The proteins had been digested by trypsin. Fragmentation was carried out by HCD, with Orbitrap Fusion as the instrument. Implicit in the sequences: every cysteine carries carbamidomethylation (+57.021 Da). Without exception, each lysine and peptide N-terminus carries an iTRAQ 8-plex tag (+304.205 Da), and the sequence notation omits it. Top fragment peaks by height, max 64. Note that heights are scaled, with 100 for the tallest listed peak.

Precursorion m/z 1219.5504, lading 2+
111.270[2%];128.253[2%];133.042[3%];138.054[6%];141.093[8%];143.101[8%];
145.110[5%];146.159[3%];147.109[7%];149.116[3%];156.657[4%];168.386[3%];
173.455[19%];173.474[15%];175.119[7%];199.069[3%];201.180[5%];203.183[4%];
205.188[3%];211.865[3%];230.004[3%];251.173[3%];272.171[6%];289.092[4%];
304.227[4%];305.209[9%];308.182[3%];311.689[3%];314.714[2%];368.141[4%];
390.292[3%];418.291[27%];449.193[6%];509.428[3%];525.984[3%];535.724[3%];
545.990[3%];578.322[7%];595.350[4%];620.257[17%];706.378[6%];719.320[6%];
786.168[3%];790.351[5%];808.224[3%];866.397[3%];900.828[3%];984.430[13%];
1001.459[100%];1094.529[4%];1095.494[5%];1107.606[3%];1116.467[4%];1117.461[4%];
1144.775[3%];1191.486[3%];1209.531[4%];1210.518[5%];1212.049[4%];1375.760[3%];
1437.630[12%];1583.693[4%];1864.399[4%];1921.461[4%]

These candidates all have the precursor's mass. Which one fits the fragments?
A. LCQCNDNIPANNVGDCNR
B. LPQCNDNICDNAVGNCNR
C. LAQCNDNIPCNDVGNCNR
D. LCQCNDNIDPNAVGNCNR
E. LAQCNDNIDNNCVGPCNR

Choice D, LCQCNDNIDPNAVGNCNR. Counting the matched b and y ions gives 8 for A, 6 for B, 5 for C, 13 for D and 3 for E.

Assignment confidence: very high, 99%
Fragment assignments: 133.042 = C(cam) immonium; 175.119 = y1; 289.092 = CQ internal; 305.209 = tag ion; 390.292 = a1; 418.291 = b1; 449.193 = y3; 578.322 = b2; 620.257 = y5; 706.378 = b3; 719.320 = y6; 790.351 = y7; 866.397 = b4; 984.430 = y9-NH3; 1001.459 = y9; 1095.494 = b6; 1116.467 = y10; 1117.461 = y10 isotope; 1209.531 = b7; 1210.518 = precursor-H2O^2+; 1437.630 = b9